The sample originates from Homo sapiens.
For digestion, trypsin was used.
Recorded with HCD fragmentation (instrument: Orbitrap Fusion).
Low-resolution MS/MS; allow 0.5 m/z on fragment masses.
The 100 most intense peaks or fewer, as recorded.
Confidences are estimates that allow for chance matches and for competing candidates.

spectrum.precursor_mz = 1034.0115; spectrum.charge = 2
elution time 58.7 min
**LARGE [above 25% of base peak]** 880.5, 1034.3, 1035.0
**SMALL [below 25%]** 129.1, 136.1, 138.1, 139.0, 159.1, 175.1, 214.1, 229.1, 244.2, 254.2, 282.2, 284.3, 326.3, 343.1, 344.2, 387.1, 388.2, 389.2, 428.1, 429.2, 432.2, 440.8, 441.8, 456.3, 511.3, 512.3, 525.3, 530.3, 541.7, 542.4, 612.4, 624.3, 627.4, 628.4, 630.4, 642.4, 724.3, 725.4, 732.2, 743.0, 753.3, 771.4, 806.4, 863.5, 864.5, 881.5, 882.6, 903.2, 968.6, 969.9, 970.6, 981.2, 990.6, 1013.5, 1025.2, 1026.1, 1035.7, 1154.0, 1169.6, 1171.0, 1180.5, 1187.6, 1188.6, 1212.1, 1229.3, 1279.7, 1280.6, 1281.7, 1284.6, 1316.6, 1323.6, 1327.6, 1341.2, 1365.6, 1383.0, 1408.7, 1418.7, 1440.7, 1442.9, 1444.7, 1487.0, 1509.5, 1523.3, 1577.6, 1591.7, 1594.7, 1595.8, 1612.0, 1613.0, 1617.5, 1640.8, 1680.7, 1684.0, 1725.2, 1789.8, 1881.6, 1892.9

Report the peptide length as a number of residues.
The peptide is 18 residues long.

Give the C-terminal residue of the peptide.
Arginine, symbol R.

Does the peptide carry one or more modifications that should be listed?
No modifications to list.

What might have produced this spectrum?
VNEISVEVDSDPRAAYFR
Reliability: 99%

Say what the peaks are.
136.1 (imm. Y) | 175.1 (y1+) | 214.1 (b2+) | 326.3 (b3-NH3+) | 343.1 (b3+) | 456.3 (b4+) | 525.3 (b5-H2O+) | 541.7 (y9++) | 624.3 (b6-H2O+) | 627.4 (y5+) | 642.4 (b6+) | 753.3 (b7-H2O+) | 771.4 (b7+) | 806.4 (y14++) | 880.5 (y7+) | 881.5 (y7+ iso1) | 968.6 (b9-NH3+) | 1025.2 (precursor-H2O++) | 1169.6 (b11-H2O+) | 1180.5 (y10-NH3+) | 1187.6 (b11+) | 1188.6 (b11+ iso1) | 1279.7 (y11-NH3+) | 1280.6 (y11-NH3+ iso1) | 1284.6 (b12+) | 1408.7 (y12-NH3+) | 1440.7 (b13+) | 1892.9 (b17+)